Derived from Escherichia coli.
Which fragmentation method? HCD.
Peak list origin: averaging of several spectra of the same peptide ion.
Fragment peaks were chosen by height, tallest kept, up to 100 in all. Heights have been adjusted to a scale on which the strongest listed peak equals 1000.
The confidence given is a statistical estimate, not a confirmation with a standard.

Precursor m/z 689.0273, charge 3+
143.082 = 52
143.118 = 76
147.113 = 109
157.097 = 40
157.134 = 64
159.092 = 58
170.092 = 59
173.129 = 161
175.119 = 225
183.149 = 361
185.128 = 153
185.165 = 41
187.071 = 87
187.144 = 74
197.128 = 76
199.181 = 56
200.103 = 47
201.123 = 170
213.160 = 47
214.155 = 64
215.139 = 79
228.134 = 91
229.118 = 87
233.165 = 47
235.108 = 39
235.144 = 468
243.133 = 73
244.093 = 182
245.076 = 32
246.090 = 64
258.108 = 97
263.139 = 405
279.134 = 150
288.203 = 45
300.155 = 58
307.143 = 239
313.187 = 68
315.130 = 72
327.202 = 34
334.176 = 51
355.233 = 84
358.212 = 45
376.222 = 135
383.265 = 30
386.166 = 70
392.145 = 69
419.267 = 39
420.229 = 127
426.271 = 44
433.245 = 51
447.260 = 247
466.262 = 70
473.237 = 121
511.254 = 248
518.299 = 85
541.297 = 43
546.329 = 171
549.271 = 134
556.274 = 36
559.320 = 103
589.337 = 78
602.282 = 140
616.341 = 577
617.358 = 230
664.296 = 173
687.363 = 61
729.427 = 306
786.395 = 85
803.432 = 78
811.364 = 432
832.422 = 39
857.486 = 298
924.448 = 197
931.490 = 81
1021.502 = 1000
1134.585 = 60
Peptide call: YVLAVAADQLPLFDELC[+57.0215]K
Assignment confidence: 0.99
Runners-up: n/a
Modified residues: carbamidomethylation on C17; Molecular formula: C95H149N21O28S; Bonds covered: 14 of 17; Protein: Phosphoribosylformylglycinamidine synthase (purL, P15254); Protein positions: 551-568; Organism: Escherichia coli; Stretches of unproven order: Y1-V2, A6-D8
Marked peaks:
147.11	y1
307.14	y2
420.23	y3
549.27	y4
664.30	y5
811.36	y6
924.45	y7
1021.50	y8
511.25	y8^2
1134.59	y9
263.14	b2
376.22	b3
447.26	b4
546.33	b5
803.43	b8
931.49	b9
358.21	b3-H2O
235.14	a2
419.27	a4
143.08	internal AA
157.13	internal LA-CO
185.13	internal LA
185.17	internal VL-CO
187.07	internal AD
213.16	internal VL
215.14	internal EL-CO
243.13	internal EL
244.09	internal DQ
245.08	internal DE
258.11	internal AAD
313.19	internal AVAA
315.13	internal ADQ
355.23	internal LAVA
383.27	internal VLAV
386.17	internal AADQ
392.15	internal FDE
473.24	internal PLFD
602.28	internal PLFDE